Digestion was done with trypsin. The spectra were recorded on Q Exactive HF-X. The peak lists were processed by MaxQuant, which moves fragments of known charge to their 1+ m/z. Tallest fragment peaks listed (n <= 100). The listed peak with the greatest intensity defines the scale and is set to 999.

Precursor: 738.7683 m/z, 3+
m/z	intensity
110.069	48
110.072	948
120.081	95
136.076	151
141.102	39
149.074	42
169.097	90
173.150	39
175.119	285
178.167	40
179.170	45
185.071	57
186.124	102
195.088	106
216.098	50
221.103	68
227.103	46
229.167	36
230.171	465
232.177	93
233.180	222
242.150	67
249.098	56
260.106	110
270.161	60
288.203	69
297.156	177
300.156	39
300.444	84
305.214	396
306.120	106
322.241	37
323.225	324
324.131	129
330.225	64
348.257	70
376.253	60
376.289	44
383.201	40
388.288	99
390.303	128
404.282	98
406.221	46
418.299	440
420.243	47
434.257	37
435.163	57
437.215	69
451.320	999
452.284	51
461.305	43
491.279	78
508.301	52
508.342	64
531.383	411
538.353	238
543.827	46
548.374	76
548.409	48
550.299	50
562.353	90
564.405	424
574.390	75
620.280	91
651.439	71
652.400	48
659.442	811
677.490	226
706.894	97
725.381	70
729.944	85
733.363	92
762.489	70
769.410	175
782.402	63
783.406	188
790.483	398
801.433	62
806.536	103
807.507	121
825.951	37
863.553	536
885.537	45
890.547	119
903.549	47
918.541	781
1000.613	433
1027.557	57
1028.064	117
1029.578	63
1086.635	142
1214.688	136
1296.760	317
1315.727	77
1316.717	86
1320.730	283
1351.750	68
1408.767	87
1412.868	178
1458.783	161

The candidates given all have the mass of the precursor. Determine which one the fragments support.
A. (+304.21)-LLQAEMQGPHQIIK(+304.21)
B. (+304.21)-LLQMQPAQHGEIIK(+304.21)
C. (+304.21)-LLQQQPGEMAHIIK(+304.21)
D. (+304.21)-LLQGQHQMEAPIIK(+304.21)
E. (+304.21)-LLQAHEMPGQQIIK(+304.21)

B, namely (+304.21)-LLQMQPAQHGEIIK(+304.21).

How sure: 99%
Matched peaks: 451.32 = y1, 110.07 = H immonium, 659.44 = b3, 918.54 = b5, 863.55 = y5, 418.30 = b1, 1000.61 = y6, 564.41 = y2, 531.38 = b2, 790.48 = b4, 305.21 = tag ion, 1296.76 = y9, 677.49 = y3, 297.16 = int. QPA, 769.41 = b11 2+, 1086.64 = b7, 1214.69 = b8, 324.13 = int. HGE, 390.30 = a1, 890.55 = a5, 260.11 = int. QM, 306.12 = int. HGE-H2O, 195.09 = int. HG, 806.54 = y4, 620.28 = int. PAQHGE, 169.10 = int. PA, 1408.77 = b10, 762.49 = a4, 437.22 = int. HGEI, 1351.75 = b9, 242.15 = int. LQ, 141.10 = int. PA-CO, 300.16 = int. GEI, 825.95 = b12 2+